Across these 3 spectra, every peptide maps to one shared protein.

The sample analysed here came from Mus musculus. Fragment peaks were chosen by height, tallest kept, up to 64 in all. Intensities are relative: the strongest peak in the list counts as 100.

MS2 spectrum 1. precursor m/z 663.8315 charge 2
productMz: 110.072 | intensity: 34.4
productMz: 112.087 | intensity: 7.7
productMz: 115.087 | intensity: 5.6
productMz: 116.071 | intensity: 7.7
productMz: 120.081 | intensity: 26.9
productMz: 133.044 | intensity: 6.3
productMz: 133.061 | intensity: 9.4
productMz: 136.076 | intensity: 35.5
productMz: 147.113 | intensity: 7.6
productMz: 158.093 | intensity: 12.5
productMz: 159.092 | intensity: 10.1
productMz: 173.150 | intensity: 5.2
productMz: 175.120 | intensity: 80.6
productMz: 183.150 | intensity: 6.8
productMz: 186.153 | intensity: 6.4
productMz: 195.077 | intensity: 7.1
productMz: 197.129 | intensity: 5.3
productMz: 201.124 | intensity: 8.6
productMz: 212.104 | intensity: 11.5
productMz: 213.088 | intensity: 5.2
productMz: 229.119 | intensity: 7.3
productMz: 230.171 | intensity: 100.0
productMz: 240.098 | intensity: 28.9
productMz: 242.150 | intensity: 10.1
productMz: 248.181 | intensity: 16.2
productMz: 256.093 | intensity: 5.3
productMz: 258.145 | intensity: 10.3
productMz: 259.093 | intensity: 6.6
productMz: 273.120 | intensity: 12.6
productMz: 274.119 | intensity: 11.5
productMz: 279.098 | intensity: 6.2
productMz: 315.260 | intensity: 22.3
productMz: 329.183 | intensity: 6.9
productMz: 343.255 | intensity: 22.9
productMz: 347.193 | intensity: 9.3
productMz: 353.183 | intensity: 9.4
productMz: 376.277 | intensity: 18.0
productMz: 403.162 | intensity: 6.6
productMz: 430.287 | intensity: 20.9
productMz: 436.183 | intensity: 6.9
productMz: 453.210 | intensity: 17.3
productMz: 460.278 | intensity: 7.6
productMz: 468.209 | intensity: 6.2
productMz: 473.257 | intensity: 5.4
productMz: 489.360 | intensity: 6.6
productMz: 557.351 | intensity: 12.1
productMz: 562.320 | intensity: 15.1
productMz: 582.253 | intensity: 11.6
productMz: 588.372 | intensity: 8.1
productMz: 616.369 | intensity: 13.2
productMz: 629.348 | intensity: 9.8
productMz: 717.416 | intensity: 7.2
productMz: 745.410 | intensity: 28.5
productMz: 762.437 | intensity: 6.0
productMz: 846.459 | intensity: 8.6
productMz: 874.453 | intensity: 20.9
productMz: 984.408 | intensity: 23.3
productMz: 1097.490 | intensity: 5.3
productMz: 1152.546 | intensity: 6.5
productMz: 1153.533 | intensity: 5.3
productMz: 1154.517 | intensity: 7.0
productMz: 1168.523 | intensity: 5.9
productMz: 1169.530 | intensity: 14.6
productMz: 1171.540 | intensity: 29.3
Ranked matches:
#1 [+229.1629]-ISWEEYN[+0.9840]R - 99%
Explained peaks: imm R-NH3 112.087, imm Y 136.076, y1-NH3 158.093, imm W 159.092, y1 175.120, cleaved tag 230.171, y2-NH3 273.120, a1 315.260, b1 343.255, int. SWE 403.162, b2 430.287, y3-NH3 436.183, y3 453.210, y4 582.253, a3 588.372, b3 616.369, a4 717.416, b4 745.410, a5 846.459, b5 874.453, y7 984.408, b7 1152.546, b7 isotope 1153.533, b7 2nd isotope 1154.517

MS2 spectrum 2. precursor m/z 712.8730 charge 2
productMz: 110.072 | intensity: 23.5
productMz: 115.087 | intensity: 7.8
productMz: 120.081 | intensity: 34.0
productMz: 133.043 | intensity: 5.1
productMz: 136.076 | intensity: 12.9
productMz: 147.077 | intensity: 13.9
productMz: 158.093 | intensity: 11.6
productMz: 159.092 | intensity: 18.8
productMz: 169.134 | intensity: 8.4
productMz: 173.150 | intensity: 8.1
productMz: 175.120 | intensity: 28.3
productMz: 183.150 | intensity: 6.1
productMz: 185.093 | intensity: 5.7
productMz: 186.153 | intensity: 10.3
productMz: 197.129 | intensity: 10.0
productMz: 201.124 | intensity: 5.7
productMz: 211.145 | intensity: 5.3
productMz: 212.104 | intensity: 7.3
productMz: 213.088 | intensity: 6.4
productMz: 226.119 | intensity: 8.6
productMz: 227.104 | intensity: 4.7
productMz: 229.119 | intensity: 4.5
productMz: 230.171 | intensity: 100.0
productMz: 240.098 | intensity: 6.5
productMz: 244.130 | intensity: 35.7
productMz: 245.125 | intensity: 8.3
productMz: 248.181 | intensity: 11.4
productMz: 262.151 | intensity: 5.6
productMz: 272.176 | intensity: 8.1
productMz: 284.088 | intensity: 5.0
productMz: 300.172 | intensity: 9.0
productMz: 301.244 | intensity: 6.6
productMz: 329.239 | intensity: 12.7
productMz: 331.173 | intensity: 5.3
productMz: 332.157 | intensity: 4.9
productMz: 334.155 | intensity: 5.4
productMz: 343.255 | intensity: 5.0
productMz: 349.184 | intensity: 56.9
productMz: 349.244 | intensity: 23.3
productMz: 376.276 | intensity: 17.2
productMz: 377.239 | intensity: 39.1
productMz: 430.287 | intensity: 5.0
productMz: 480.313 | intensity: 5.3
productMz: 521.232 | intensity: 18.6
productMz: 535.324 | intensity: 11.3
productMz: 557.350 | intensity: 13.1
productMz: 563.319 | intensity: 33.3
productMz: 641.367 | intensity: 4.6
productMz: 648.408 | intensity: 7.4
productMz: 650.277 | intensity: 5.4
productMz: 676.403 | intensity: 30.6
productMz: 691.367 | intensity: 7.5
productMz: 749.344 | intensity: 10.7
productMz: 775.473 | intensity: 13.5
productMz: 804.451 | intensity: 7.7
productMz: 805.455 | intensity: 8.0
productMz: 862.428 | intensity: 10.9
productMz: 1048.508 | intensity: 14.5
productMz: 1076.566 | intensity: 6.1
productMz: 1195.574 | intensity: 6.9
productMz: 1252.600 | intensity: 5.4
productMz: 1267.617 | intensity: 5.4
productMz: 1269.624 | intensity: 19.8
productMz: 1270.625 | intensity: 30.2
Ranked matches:
#1 [+229.1629]-FWLVEGN[+0.9840]SSR - 99%
Explained peaks: imm F 120.081, y1-NH3 158.093, imm W 159.092, y1 175.120, int. VE-CO 201.124, int. VE 229.119, cleaved tag 230.171, y2-NH3 245.125, y2 262.151, int. WL-CO 272.176, int. WL 300.172, y3-H2O 331.173, y3-NH3 332.157, y3 349.184, a1 349.244, b1 377.239, y5 521.232, a2 535.324, b2 563.319, a3 648.408, y6 650.277, b3 676.403, y7 749.344, b4 775.473, y8 862.428, y9 1048.508, b7 1076.566

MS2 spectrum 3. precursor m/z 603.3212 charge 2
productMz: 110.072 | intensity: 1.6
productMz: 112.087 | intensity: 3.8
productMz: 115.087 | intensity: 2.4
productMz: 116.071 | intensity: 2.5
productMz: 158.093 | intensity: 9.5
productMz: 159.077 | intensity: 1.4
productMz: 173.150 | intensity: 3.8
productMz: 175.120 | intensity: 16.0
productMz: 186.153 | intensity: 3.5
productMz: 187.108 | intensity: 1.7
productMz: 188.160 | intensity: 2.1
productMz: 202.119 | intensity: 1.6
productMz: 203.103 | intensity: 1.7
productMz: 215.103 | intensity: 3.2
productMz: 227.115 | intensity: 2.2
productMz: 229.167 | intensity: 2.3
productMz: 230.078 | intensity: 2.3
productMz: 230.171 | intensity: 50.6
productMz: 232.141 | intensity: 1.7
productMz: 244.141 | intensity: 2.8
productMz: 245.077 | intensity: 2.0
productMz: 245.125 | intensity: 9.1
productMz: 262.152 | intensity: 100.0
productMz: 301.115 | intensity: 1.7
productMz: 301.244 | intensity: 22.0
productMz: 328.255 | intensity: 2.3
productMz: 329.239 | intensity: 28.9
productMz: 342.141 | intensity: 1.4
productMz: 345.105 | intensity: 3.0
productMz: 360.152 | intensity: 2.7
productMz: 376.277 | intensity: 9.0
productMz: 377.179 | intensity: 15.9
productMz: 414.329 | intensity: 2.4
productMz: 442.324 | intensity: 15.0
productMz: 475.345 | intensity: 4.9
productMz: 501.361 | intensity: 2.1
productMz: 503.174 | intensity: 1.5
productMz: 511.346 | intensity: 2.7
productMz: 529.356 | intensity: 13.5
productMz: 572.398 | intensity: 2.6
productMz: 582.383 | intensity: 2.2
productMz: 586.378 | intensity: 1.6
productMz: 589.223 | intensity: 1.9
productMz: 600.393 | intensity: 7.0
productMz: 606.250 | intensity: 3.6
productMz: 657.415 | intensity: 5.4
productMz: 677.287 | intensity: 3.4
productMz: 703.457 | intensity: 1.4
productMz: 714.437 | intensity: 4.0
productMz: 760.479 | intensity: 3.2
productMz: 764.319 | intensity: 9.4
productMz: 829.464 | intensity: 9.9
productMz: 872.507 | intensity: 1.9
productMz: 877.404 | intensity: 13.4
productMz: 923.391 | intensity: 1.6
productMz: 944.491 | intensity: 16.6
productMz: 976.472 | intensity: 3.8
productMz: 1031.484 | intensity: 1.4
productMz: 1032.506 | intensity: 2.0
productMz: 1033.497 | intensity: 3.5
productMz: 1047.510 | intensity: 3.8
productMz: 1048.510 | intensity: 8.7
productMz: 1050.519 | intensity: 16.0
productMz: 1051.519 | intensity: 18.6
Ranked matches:
#1 [+229.1629]-VLSAGGN[+0.9840]DSR - 99%
Explained peaks: imm R-NH3 112.087, y1-NH3 158.093, int. SA 159.077, y1 175.120, int. GGN[+0.9840] 230.078, cleaved tag 230.171, y2-H2O 244.141, y2-NH3 245.125, y2 262.152, int. AGGN[+0.9840] 301.115, a1 301.244, b1 329.239, int. GGN[+0.9840]D 345.105, y3-NH3 360.152, y3 377.179, a2 414.329, b2 442.324, a3 501.361, b3-H2O 511.346, b3 529.356, a4 572.398, b4-H2O 582.383, y6-NH3 589.223, b4 600.393, y6 606.250, b5 657.415, y7 677.287, b6 714.437, y8 764.319, b7 829.464, y9 877.404, b8 944.491

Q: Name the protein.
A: Protein sidekick-2 (Sdk2, Q6V4S5).